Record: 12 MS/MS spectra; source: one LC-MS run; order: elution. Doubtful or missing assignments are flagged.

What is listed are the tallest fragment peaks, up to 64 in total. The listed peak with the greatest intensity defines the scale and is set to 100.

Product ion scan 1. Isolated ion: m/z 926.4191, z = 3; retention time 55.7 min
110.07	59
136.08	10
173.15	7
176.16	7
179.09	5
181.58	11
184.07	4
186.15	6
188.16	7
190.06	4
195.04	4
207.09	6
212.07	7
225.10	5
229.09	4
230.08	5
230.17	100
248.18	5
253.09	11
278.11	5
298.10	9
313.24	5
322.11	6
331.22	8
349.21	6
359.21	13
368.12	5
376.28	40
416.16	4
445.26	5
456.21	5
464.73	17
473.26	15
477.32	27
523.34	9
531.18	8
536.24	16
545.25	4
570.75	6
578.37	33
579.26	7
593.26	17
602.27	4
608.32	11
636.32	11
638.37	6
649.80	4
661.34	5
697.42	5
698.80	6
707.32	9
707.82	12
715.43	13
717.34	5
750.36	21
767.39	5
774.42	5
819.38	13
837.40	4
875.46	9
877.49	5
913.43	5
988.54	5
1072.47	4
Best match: (tmt)-ENYNS(ph)HDNIDYNLC(cam)HTTK(tmt) isolated at M+1
Confidence in the match: confident, 99%
Modified residues: a TMT 6/10/11-plex tag on the N-terminus, phosphorylation on S5, carbamidomethylation on C14 and a TMT 6/10/11-plex tag on K18; Observed mass: 2776.235 Da (M+1 peak)
Annotation: 376.28 [y1 +K(tmt)]; 477.32 [y2 +T]; 578.37 [y3 +T]; 715.43 [y4 +H]; 875.46 [y5 +C(cam)]; 988.54 [y6 +L]; 359.21 [b1 +(tmt)-E]; 473.26 [b2 +N]; 636.32 [b3 +Y]; 750.36 [b4 +N]; 697.42 [y4-18]; 349.21 [y4-18^2+]; 819.38 [b5-98]; 536.24 [b7-98^2+]; 593.26 [b8-98^2+]; 649.80 [b9-98^2+]; 707.32 [b10-98^2+]; 331.22 [a1]; 445.26 [a2]; 608.32 [a3]; 225.10 [HD-28 internal]; 230.08 [DN internal]; 253.09 [HD internal]; 278.11 [NY internal]; 298.10 [C(cam)H internal]; 110.07 [immonium H]; 136.08 [immonium Y]; 230.17 [whole tag]; 707.82 [b10-98^2+ isotope]

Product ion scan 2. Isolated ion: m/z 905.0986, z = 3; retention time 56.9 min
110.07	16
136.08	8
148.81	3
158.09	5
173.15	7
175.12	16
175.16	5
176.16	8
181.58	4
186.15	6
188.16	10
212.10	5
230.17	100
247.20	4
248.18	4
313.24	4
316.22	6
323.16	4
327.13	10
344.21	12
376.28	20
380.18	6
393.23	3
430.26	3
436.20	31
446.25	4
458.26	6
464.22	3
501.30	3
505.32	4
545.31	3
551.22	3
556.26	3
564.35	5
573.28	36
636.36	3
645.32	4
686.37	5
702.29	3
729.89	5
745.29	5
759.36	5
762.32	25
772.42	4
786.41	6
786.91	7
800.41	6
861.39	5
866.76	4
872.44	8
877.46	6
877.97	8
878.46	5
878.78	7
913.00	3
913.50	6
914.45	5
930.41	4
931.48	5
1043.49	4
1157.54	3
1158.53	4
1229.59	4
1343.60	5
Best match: (tmt)-NNDLNNK(tmt)GENLS(ph)VPNDC(cam)TR isolated at M+1
Confidence in the match: confident, 99%
Modified residues: a TMT 6/10/11-plex tag on the N-terminus, a TMT 6/10/11-plex tag on K7, phosphorylation on S12 and carbamidomethylation on C17; Observed mass: 2712.274 Da (M+1 peak)
Annotation: 175.12 [y1 +R]; 436.20 [y3 +C(cam)T]; 551.22 [y4 +D]; 762.32 [y6 +PN]; 861.39 [y7 +V]; 344.21 [b1 +(tmt)-N]; 458.26 [b2 +N]; 573.28 [b3 +D]; 686.37 [b4 +L]; 800.41 [b5 +N]; 914.45 [b6 +N]; 636.36 [b7^2+ +K(tmt)]; 786.41 [b10^2+ +GEN]; 158.09 [y1-17]; 745.29 [y6-17]; 930.41 [y8-98]; 1043.49 [y9-98]; 1157.54 [y10-98]; 1343.60 [y12-98]; 556.26 [b3-17]; 877.46 [b12-98^2+]; 316.22 [a1]; 430.26 [a2]; 772.42 [a5]; 327.13 [PND internal]; 230.17 [whole tag]; 786.91 [b10^2+ isotope]; 877.97 [b12-98^2+ isotope]; 1158.53 [y10-98 isotope]

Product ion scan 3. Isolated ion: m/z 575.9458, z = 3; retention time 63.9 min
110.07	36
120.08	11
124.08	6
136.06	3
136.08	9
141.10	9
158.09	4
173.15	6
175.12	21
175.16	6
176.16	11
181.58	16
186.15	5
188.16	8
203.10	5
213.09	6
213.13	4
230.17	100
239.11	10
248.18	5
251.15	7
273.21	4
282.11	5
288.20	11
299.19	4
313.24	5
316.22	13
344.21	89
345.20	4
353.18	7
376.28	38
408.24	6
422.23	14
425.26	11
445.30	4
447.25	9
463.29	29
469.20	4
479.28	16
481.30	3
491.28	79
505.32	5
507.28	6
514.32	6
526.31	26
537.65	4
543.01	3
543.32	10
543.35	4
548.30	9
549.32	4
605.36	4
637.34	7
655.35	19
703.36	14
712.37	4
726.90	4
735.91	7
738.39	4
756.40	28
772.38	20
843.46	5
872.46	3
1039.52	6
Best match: (tmt)-NFPDS(ph)VTETHLR isolated at M+1
Confidence in the match: confident, 99%
Modified residues: a TMT 6/10/11-plex tag on the N-terminus and phosphorylation on S5; Observed mass: 1724.816 Da (M+1 peak)
Annotation: 175.12 [y1 +R]; 288.20 [y2 +L]; 425.26 [y3 +H]; 213.13 [y3^2+]; 526.31 [y4 +T]; 655.35 [y5 +E]; 756.40 [y6 +T]; 344.21 [b1 +(tmt)-N]; 491.28 [b2 +F]; 703.36 [b4 +PD]; 158.09 [y1-17]; 408.24 [y3-17]; 637.34 [y5-18]; 738.39 [y6-18]; 1039.52 [y9-98]; 772.38 [b5-98]; 316.22 [a1]; 463.29 [a2]; 213.09 [PD internal]; 239.11 [TH internal]; 251.15 [HL internal]; 469.20 [TETH internal]; 110.07 [immonium H]; 120.08 [immonium F]; 230.17 [whole tag]

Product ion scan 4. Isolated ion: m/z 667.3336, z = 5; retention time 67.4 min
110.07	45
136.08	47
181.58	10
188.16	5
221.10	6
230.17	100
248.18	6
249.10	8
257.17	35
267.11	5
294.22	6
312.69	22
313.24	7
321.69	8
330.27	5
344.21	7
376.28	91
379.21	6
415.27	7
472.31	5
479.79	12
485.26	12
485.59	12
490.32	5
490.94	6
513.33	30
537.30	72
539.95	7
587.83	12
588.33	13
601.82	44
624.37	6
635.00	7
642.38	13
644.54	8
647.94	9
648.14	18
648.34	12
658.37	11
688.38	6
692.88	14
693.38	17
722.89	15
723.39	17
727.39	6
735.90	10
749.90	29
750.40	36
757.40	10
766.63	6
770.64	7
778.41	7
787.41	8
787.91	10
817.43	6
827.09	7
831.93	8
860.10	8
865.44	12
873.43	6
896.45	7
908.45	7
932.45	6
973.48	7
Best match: (tmt)-K(tmt)QNEDEISNY(ph)ENK(tmt)TN(deam)DEHK(tmt)
Confidence in the match: probable, 85%
Modified residues: a TMT 6/10/11-plex tag on the N-terminus, a TMT 6/10/11-plex tag on K1, phosphorylation on Y10, a TMT 6/10/11-plex tag on K13, deamidation on N15 and a TMT 6/10/11-plex tag on K19; Mass error: -1.9 ppm; Observed mass: 3331.632 Da
Annotation: 376.28 [y1 +K(tmt)]; 513.33 [y2 +H]; 257.17 [y2^2+]; 642.38 [y3 +E]; 321.69 [y3^2+]; 757.40 [y4 +D]; 379.21 [y4^2+]; 973.48 [y6 +TN(deam)]; 722.89 [y8^2+ +NK(tmt)]; 787.41 [y9^2+ +E]; 294.22 [b1^2+ +(tmt)-K(tmt)]; 415.27 [b3^2+ +QN]; 479.79 [b4^2+ +E]; 537.30 [b5^2+ +D]; 601.82 [b6^2+ +E]; 658.37 [b7^2+ +I]; 624.37 [y3-18]; 312.69 [y3-18^2+]; 778.41 [y9-18^2+]; 692.88 [b8-18^2+]; 749.90 [b9-18^2+]; 249.10 [EH-18 internal]; 267.11 [EH internal]; 472.31 [NK(tmt) internal]; 688.38 [NK(tmt)TN(deam) internal]; 110.07 [immonium H]; 136.08 [immonium Y]; 230.17 [whole tag]; 693.38 [b8-18^2+ isotope]; 723.39 [y8^2+ isotope]; 750.40 [b9-18^2+ isotope]; 787.91 [y9^2+ isotope]

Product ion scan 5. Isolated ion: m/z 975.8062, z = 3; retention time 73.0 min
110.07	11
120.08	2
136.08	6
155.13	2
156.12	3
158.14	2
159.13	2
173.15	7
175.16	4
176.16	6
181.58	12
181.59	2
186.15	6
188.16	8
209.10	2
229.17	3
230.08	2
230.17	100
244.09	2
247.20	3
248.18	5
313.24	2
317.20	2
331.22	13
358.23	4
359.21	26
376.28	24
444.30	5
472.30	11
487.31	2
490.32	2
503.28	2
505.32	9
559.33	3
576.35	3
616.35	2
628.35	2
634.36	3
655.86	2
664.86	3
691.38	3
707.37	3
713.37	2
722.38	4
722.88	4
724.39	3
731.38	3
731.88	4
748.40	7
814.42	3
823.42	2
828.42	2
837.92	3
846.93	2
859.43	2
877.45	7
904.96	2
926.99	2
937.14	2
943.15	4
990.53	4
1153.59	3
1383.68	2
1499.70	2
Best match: (tmt)-EISS(ph)NK(tmt)NDDTEYIENEEK(tmt) isolated at M+1
Confidence in the match: probable, 95%
Modified residues: a TMT 6/10/11-plex tag on the N-terminus, phosphorylation on S4, a TMT 6/10/11-plex tag on K6 and a TMT 6/10/11-plex tag on K18; Observed mass: 2924.397 Da (M+1 peak)
Annotation: 376.28 [y1 +K(tmt)]; 505.32 [y2 +E]; 634.36 [y3 +E]; 748.40 [y4 +N]; 877.45 [y5 +E]; 990.53 [y6 +I]; 1153.59 [y7 +Y]; 1383.68 [y9 +TE]; 359.21 [b1 +(tmt)-E]; 472.30 [b2 +I]; 559.33 [b3 +S]; 487.31 [y2-18]; 616.35 [y3-18]; 731.38 [y4-17]; 859.43 [y5-18]; 628.35 [b4-98]; 664.86 [b8-98^2+]; 722.38 [b9-98^2+]; 331.22 [a1]; 444.30 [a2]; 136.08 [immonium Y]; 230.17 [whole tag]; 722.88 [b9-98^2+ isotope]

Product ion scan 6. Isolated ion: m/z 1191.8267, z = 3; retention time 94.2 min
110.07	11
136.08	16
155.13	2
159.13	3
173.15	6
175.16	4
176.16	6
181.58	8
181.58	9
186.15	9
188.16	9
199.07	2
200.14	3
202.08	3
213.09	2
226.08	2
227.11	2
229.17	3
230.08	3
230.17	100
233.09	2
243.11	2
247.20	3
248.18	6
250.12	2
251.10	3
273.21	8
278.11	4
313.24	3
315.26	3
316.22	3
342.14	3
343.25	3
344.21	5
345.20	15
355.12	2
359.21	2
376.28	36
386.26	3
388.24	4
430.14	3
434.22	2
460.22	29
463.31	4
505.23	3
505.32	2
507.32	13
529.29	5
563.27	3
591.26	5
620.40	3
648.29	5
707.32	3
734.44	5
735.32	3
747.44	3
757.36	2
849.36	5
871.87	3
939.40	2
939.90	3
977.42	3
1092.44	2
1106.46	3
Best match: (tmt)-DDMGSNQESRDYNYYDENS(ph)MDNIMK(tmt) isolated at M+1
Confidence in the match: possible, 40%
Other candidates: (tmt)-DDMGSNQESRDY(ph)NYYDENSMDNIMK(tmt) isolated at M+1 (unlikely, 15%); (tmt)-DDMGSNQESRDYNYY(ph)DENSMDNIMK(tmt) isolated at M+1 (unlikely, 15%); (tmt)-DDMGSNQESRDYNY(ph)YDENSMDNIMK(tmt) isolated at M+1 (unlikely, 10%)
These differ only in where the modification sits.
Observed mass: 3572.458 Da (M+1 peak)
Annotation (best match): 376.28 [y1 +K(tmt)]; 507.32 [y2 +M]; 620.40 [y3 +I]; 734.44 [y4 +N]; 345.20 [b1 +(tmt)-D]; 460.22 [b2 +D]; 591.26 [b3 +M]; 648.29 [b4 +G]; 735.32 [b5 +S]; 849.36 [b6 +N]; 977.42 [b7 +Q]; 1106.46 [b8 +E]; 359.21 [y4-17^2+]; 563.27 [a3]; 707.32 [a5]; 136.08 [immonium Y]; 230.17 [whole tag]

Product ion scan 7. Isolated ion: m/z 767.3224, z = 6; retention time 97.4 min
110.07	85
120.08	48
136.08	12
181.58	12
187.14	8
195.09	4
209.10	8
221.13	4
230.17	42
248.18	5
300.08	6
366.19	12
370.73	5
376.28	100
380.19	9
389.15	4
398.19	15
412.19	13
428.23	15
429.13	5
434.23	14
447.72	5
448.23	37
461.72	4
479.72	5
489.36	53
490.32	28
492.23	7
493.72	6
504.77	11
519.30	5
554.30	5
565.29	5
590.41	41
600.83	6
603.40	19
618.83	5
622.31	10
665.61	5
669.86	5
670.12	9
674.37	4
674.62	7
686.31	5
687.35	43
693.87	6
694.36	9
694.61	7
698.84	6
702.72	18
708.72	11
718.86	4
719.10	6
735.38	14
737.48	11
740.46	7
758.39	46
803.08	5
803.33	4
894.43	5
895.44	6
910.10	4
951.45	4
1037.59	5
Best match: (tmt)-M(ox)DHGHYYNNTSSSHHNNNAHGNNNEDEDS(ph)DEFTIK(tmt)
Confidence in the match: unlikely, 15%
Other candidates: (tmt)-M(ox)DHGHYYNNTSSS(ph)HHNNNAHGNNNEDEDSDEFTIK(tmt) (unlikely, 10%); (tmt)-M(ox)DHGHYYNNTSS(ph)SHHNNNAHGNNNEDEDSDEFTIK(tmt) (unlikely, 10%); (tmt)-M(ox)DHGHYY(ph)NNTSSSHHNNNAHGNNNEDEDSDEFTIK(tmt) (unlikely, 10%)
These differ only in where the modification sits.
Observed mass: 4597.891 Da
Annotation (best match): 376.28 [y1 +K(tmt)]; 489.36 [y2 +I]; 590.41 [y3 +T]; 737.48 [y4 +F]; 492.23 [b2 +(tmt)-M(ox)D]; 686.31 [b4 +HG]; 412.19 [b5^2+ +H]; 493.72 [b6^2+ +Y]; 428.23 [b2-64]; 565.29 [b3-64]; 622.31 [b4-64]; 195.09 [HG internal]; 209.10 [AH internal]; 110.07 [immonium H]; 120.08 [immonium F]; 136.08 [immonium Y]; 230.17 [whole tag]

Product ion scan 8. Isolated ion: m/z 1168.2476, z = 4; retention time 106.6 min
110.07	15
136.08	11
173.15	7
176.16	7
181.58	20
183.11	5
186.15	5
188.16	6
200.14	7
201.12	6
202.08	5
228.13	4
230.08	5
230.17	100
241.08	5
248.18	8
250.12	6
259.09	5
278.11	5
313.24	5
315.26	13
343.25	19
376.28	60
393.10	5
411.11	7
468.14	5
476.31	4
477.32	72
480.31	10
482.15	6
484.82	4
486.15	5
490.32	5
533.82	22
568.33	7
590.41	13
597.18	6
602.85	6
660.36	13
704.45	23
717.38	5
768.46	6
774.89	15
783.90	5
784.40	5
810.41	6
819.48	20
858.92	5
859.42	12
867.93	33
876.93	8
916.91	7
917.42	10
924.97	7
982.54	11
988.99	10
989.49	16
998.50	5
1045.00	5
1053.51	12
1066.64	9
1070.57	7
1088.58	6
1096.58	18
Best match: (tmt)-IHNK(tmt)DS(ph)SDNDADIEEVEGES(ph)DDM(ox)S(ph)NINYDNITK(tmt)
Confidence in the match: possible, 55%
Other candidates: (tmt)-IHNK(tmt)DSS(ph)DNDADIEEVEGES(ph)DDM(ox)S(ph)NINYDNITK(tmt) (unlikely, 15%); (tmt)-IHNK(tmt)DS(ph)S(ph)DNDADIEEVEGES(ph)DDM(ox)SNINYDNITK(tmt) (unlikely, 10%); (tmt)-IHNK(tmt)DS(ph)S(ph)DNDADIEEVEGESDDM(ox)S(ph)NINYDNITK(tmt) (unlikely, 5%)
These differ only in where the modification sits.
Observed mass: 4668.961 Da
Annotation (best match): 376.28 [y1 +K(tmt)]; 477.32 [y2 +T]; 590.41 [y3 +I]; 704.45 [y4 +N]; 819.48 [y5 +D]; 982.54 [y6 +Y]; 1096.58 [y7 +N]; 343.25 [b1 +(tmt)-I]; 480.31 [b2 +H]; 476.31 [b4^2+ +NK(tmt)]; 1066.64 [b5 +D]; 533.82 [b5^2+]; 568.33 [b6-98^2+]; 783.90 [b10-98^2+]; 876.93 [b12-98^2+]; 916.91 [b12-18^2+]; 315.26 [a1]; 200.14 [NI-28 internal]; 202.08 [DN-28 internal]; 228.13 [NI internal]; 230.08 [DN internal]; 241.08 [EE-18 internal]; 250.12 [NY-28 internal]; 259.09 [EE internal]; 278.11 [NY internal]; 110.07 [immonium H]; 136.08 [immonium Y]; 230.17 [whole tag]; 784.40 [b10-98^2+ isotope]; 917.42 [b12-18^2+ isotope]

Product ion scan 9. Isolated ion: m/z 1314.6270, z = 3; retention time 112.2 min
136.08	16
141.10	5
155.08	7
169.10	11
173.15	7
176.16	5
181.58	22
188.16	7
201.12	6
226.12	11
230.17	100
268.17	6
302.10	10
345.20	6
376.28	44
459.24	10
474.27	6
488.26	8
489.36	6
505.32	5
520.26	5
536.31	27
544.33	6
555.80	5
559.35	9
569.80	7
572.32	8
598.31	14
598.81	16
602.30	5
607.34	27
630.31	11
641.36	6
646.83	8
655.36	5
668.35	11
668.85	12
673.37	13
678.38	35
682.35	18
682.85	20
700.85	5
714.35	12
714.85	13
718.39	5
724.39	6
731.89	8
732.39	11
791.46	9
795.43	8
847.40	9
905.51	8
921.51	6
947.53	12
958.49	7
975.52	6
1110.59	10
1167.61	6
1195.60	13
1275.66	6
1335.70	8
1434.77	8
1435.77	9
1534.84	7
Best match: (tmt)-SRNAM(ox)AYYGPAVVT(ph)AN(deam)GELDIEASTENIAAC(cam)K(tmt)
Confidence in the match: possible, 45%
Other candidates: (tmt)-SRNAM(ox)AYYGPAVVTANGELDIEAS(ph)TENIAAC(cam)K(tmt) isolated at M+1 (unlikely, 25%); (tmt)-SRNAM(ox)AYYGPAVVTANGELDIEAST(ph)ENIAAC(cam)K(tmt) isolated at M+1 (unlikely, 20%)
Observed mass: 3940.859 Da
Annotation (best match): 376.28 [y1 +K(tmt)]; 536.31 [y2 +C(cam)]; 607.34 [y3 +A]; 678.38 [y4 +A]; 791.46 [y5 +I]; 905.51 [y6 +N]; 520.26 [b7^2+]; 630.31 [b9^2+ +YG]; 714.35 [b11^2+ +PA]; 1275.66 [y10-18]; 641.36 [b4-17]; 975.52 [b7-64]; 1195.60 [b9-64]; 559.35 [a3]; 226.12 [GPA internal]; 268.17 [PAV internal]; 302.10 [N(deam)GE internal]; 136.08 [immonium Y]; 230.17 [whole tag]; 714.85 [b11^2+ isotope]

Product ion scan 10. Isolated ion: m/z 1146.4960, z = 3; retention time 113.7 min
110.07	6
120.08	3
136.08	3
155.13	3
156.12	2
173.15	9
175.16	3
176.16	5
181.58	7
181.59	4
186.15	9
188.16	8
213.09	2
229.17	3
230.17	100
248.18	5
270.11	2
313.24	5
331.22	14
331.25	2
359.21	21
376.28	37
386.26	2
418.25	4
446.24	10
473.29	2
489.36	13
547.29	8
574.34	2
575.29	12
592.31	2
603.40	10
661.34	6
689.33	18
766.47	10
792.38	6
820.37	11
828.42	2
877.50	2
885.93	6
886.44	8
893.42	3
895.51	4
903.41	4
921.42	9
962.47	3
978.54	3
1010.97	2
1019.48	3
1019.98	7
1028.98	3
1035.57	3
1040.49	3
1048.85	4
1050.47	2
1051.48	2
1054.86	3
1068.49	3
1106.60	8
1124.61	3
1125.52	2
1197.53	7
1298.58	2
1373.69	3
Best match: (tmt)-ESENMTFETK(tmt)DS(ph)T(ph)DAGT(ph)EYNIK(tmt)
Confidence in the match: probable, 95%
Modified residues: a TMT 6/10/11-plex tag on the N-terminus, a TMT 6/10/11-plex tag on K10, phosphorylation on S12, phosphorylation on T13, phosphorylation on T17 and a TMT 6/10/11-plex tag on K22; Mass error: -0.5 ppm; Observed mass: 3436.466 Da
Annotation: 376.28 [y1 +K(tmt)]; 489.36 [y2 +I]; 603.40 [y3 +N]; 766.47 [y4 +Y]; 895.51 [y5 +E]; 359.21 [b1 +(tmt)-E]; 446.24 [b2 +S]; 575.29 [b3 +E]; 689.33 [b4 +N]; 820.37 [b5 +M]; 921.42 [b6 +T]; 1068.49 [b7 +F]; 1197.53 [b8 +E]; 1298.58 [b9 +T]; 828.42 [b10^2+ +K(tmt)]; 885.93 [b11^2+ +D]; 877.50 [y5-18]; 978.54 [y6-98]; 1035.57 [y7-98]; 1106.60 [y8-98]; 903.41 [b6-18]; 1050.47 [b7-18]; 331.22 [a1]; 418.25 [a2]; 547.29 [a3]; 661.34 [a4]; 792.38 [a5]; 893.42 [a6]; 1040.49 [a7]; 473.29 [K(tmt)D internal]; 574.34 [TK(tmt)D internal]; 120.08 [immonium F]; 136.08 [immonium Y]; 230.17 [whole tag]; 886.44 [b11^2+ isotope]; 1051.48 [b7-18 isotope]

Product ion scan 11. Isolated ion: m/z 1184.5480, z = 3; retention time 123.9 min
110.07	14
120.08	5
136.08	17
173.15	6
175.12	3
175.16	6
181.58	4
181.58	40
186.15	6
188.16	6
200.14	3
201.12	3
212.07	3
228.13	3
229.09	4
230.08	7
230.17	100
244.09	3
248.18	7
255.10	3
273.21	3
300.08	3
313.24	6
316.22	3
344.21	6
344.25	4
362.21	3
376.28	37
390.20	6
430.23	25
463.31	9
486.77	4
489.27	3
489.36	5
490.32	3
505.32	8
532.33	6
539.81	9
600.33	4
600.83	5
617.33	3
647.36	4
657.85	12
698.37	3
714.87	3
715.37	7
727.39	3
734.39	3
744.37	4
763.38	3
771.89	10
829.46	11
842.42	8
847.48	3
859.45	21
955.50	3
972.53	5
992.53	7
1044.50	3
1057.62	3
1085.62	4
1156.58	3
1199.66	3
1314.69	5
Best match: (tmt)-RQTEDILNDNNINDDS(ph)LYYLSDS(ph)SK(tmt) isolated at M+1
Confidence in the match: unlikely, 25%
Other candidates: (tmt)-RQTEDILNDNNINDDSLY(ph)YLSDS(ph)SK(tmt) isolated at M+1 (unlikely, 20%); (tmt)-RQTEDILNDNNINDDSLYY(ph)LSDS(ph)SK(tmt) isolated at M+1 (unlikely, 15%); (tmt)-RQTEDILNDNNINDDS(ph)LYYLS(ph)DSSK(tmt) isolated at M+1 (unlikely, 10%)
These differ only in where the modification sits.
Observed mass: 3550.622 Da (M+1 peak)
Annotation (best match): 376.28 [y1 +K(tmt)]; 463.31 [y2 +S]; 859.45 [b5]; 430.23 [b5^2+]; 972.53 [b6 +I]; 486.77 [b6^2+]; 1085.62 [b7 +L]; 1199.66 [b8 +N]; 600.33 [b8^2+]; 1314.69 [b9 +D]; 657.85 [b9^2+]; 714.87 [b10^2+ +N]; 771.89 [b11^2+ +N]; 532.33 [y3-98]; 647.36 [y4-98]; 734.39 [y5-98]; 847.48 [y6-98]; 727.39 [b4-17]; 842.42 [b5-17]; 955.50 [b6-17]; 763.38 [b11-17^2+]; 1057.62 [a7]; 136.08 [immonium Y]; 230.17 [whole tag]; 600.83 [b8^2+ isotope]; 715.37 [b10^2+ isotope]

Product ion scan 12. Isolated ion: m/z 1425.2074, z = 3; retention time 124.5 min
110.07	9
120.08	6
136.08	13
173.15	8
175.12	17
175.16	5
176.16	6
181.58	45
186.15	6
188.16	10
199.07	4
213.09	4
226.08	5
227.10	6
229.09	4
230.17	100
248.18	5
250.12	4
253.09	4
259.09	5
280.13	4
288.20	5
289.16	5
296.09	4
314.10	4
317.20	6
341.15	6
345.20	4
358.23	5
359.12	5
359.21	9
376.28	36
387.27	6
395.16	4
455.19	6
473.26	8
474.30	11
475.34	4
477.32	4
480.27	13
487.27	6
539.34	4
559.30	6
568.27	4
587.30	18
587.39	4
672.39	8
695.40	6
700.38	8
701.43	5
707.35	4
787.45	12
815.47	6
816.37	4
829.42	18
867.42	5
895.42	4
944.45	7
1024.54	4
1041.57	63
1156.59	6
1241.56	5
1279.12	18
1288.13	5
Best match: (tmt)-ENNLEDS(ph)NNDDS(ph)S(ph)ALNYT(ph)DDENVDPENNLSVIR
Confidence in the match: unlikely, 30%
Other candidates: (tmt)-ENNLEDS(ph)NNDDS(ph)SALNY(ph)T(ph)DDENVDPENNLSVIR (unlikely, 20%); (tmt)-ENNLEDS(ph)NNDDSS(ph)ALNY(ph)T(ph)DDENVDPENNLSVIR (unlikely, 20%); (tmt)-ENNLEDS(ph)NNDDS(ph)S(ph)ALNY(ph)TDDENVDPENNLSVIR (unlikely, 20%)
These differ only in where the modification sits.
Observed mass: 4272.600 Da
Annotation (best match): 175.12 [y1 +R]; 288.20 [y2 +I]; 387.27 [y3 +V]; 474.30 [y4 +S]; 587.39 [y5 +L]; 701.43 [y6 +N]; 815.47 [y7 +N]; 1041.57 [y9 +PE]; 1156.59 [y10 +D]; 359.21 [b1 +(tmt)-E]; 473.26 [b2 +N]; 587.30 [b3 +N]; 700.38 [b4 +L]; 829.42 [b5 +E]; 944.45 [b6 +D]; 1024.54 [y9-17]; 1241.56 [b9-98]; 559.30 [a3]; 672.39 [a4]; 341.15 [PEN internal]; 359.12 [DEN internal]; 455.19 [PENN internal]; 568.27 [PENNL internal]; 136.08 [immonium Y]; 230.17 [whole tag]

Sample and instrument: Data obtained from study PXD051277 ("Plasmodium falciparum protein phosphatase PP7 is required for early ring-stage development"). The material is from Plasmodium falciparum 3D7. The enzyme used for digestion was trypsin. Fragmentation by HCD; spectra measured on Orbitrap Eclipse.